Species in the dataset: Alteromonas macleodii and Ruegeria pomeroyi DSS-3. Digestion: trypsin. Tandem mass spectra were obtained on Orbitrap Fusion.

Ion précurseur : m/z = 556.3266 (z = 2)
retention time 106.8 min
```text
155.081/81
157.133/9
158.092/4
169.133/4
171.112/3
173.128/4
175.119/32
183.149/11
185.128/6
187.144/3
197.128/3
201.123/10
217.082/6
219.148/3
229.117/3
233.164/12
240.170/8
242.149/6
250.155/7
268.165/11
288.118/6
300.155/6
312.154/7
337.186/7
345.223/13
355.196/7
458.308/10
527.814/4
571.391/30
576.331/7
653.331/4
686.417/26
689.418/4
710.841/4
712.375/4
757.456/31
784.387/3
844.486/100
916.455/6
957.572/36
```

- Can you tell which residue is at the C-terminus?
  Arginine, R.

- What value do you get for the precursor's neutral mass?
  The m/z less the proton mass (1.00728), all multiplied by 2, is 1110.639 Da.

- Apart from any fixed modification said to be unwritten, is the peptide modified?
  No.

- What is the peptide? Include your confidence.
  GPLSADLLGLR
How sure: 0.99

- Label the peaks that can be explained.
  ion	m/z
b2+	155.081
y1-NH3+	158.092
internal LG	171.112
internal LS-CO	173.128
y1+	175.119
internal LS	201.123
internal DL	229.117
a3+	240.170
b3-H2O+	250.155
b3+	268.165
internal ADL	300.155
b4-H2O+	337.186
y3+	345.223
b4+	355.196
y4+	458.308
y10++	527.814
y5+	571.391
y6+	686.417
y7+	757.456
y8+	844.486
y9+	957.572

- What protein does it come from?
  ExoV domain protein (SPO2019, Q5LRV4, Ruegeria pomeroyi), residues 98 to 108.